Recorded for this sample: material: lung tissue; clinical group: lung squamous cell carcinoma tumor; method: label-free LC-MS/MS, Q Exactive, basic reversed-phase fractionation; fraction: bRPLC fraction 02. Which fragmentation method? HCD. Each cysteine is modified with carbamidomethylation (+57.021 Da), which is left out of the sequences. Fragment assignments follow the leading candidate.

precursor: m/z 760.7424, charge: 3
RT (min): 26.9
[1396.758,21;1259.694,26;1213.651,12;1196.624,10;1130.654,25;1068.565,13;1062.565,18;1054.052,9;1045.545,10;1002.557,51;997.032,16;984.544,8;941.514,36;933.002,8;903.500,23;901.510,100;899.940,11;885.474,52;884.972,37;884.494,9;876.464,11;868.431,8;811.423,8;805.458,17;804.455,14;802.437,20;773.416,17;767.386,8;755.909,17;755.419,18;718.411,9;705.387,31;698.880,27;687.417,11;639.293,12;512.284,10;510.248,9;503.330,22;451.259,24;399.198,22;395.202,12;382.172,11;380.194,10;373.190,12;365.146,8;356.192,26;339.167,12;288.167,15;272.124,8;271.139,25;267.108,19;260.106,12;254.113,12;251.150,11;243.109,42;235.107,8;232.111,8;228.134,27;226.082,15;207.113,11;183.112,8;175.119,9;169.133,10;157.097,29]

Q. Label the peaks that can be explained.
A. 503.330 = y4; 705.387 = y6; 804.455 = y7; 901.510 = y8; 451.259 = y8 2+; 1002.557 = y9; 1130.654 = y10; 1259.694 = y11; 1396.758 = y12; 698.880 = y12 2+; 755.419 = y13 2+; 884.972 = y15 2+; 941.514 = y16 2+; 1062.565 = y18 2+; 157.097 = b1; 271.139 = b2; 399.198 = b3; 512.284 = b4; 984.544 = y9-H2O; 876.464 = y15-NH3 2+; 933.002 = y16-NH3 2+; 997.032 = y17-NH3 2+; 1054.052 = y18-NH3 2+; 254.113 = b2-NH3; 382.172 = b3-NH3; 232.111 = int. CV-CO; 243.109 = int. NQ; 251.150 = int. LH; 260.106 = int. CV; 267.108 = int. HE; 356.192 = int. NQL; 373.190 = int. LCV; 380.194 = int. LHE; 395.202 = int. HEK; 510.248 = int. CVLH; 885.474 = y15 2+ iso1

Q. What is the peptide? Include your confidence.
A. [Carbamyl]-LNQLCVLHEKTPVSDRVTK
Match probability: 0.99
Alternative assignments: -

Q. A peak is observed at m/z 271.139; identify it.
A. m/z: 271.139 | Ion: b2 | Description: the first 2 residues (LN), charge 1+

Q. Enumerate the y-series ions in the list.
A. y4, y6, y7, y8, y9, y10, y11, y12, y13, y15, y16 and y18.